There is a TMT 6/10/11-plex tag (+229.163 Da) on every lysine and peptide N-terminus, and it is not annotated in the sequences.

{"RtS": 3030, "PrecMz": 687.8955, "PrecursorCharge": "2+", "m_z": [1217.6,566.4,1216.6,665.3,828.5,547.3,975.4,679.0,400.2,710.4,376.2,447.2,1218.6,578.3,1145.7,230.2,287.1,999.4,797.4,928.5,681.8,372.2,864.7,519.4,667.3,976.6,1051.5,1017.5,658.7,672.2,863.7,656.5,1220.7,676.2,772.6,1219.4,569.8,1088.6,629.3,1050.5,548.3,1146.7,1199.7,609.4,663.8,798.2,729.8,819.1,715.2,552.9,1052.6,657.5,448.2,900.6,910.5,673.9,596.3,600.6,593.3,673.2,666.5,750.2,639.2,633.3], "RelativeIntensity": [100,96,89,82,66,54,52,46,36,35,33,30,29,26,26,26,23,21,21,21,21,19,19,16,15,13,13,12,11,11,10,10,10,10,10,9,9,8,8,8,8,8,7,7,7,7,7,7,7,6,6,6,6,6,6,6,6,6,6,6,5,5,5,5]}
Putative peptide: GLFYSMAK
Estimated confidence: secure, 99%
Not ruled out: none found
Chemical formula: C59[13C]8H105N11[15N]2O15S; Calculated monoisotopic mass: 1373.7783 Da; Explained intensity: 48%; Organism: Homo sapiens; Stretches of unproven order: none
Ion assignments: {"b_1": 287.1, "a_2": 372.2, "y_1": 376.2, "b_2": 400.2, "y_2": 447.2, "y_2 M+1": 448.2, "a_3": 519.4, "b_3": 547.3, "b_3 M+1": 548.3, "y_3": 578.3, "y_4": 665.3, "y_4 M+1": 666.5, "p-H2O^2": 679.0, "b_4": 710.4, "b_5": 797.4, "y_5": 828.5, "b_6-H2O": 910.5, "b_6": 928.5, "y_6": 975.4, "y_6 M+1": 976.6, "b_7": 999.4, "y_7": 1088.6}

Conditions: Species sampled: Homo sapiens. Experimental condition: material: nuclear lysate; extract: streptavidin enrichment of biotin-tagged chromatin proteins. Digestion was done with trypsin. Fragmentation: CID; instrument: LTQ Orbitrap. Low-resolution MS/MS; allow 0.5 m/z on fragment masses.